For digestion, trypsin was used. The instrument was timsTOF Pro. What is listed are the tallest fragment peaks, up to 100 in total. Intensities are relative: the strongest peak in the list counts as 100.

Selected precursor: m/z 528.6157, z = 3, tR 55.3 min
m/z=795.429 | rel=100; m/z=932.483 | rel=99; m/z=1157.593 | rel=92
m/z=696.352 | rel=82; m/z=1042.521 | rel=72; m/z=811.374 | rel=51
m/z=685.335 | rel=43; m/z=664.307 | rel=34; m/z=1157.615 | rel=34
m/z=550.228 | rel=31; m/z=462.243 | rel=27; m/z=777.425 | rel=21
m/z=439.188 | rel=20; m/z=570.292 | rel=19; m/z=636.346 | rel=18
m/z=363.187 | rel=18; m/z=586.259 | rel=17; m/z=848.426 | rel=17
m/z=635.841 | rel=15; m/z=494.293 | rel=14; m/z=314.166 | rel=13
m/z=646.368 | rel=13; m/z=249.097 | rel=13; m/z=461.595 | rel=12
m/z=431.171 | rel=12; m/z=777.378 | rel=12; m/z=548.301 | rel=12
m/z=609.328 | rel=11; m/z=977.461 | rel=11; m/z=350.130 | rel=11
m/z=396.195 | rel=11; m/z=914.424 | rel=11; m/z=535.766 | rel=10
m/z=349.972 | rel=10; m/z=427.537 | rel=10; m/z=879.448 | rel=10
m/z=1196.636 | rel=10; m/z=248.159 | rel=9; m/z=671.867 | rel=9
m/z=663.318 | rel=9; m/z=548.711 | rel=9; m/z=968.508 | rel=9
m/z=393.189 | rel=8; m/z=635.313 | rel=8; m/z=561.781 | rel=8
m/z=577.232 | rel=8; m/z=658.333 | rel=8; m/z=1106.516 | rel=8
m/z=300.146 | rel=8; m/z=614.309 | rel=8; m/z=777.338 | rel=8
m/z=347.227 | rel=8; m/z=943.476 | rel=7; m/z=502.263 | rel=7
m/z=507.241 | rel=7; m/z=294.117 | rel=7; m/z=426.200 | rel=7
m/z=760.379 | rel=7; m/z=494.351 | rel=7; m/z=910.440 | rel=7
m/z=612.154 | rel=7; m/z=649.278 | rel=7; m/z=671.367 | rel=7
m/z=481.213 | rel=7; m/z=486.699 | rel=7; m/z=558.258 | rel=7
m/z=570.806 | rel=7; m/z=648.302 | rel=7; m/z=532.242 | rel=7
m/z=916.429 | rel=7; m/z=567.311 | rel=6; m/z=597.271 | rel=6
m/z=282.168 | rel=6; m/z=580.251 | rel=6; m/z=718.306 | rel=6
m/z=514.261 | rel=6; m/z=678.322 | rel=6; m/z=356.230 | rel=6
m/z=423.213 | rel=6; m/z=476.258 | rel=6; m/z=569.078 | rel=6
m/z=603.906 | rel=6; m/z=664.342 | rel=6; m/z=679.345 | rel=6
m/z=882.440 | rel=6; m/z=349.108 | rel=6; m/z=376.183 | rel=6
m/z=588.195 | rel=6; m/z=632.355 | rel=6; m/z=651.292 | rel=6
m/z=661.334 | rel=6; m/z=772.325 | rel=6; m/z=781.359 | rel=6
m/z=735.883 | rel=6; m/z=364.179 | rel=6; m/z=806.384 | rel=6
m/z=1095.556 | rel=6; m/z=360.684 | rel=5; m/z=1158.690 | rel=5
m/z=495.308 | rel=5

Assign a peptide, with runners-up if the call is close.
LEALPQHVSDFVTK (99%)

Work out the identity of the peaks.
y7 at 795.429; y8 at 932.483; y10 at 1157.593; y6 at 696.352; y9-H2O at 1042.521; int PQHVSD at 664.307; int PQHV at 462.243; y7-H2O at 777.425; y10-H2O 2+ at 570.292; y11 2+ M+1 at 636.346; y11 2+ at 635.841; y4 at 494.293; b3 at 314.166; y5 at 609.328; y2 at 248.159; y12 2+ M+1 at 671.867; y3 at 347.227; y12 2+ at 671.367; int LPQH at 476.258; y13 2+ at 735.883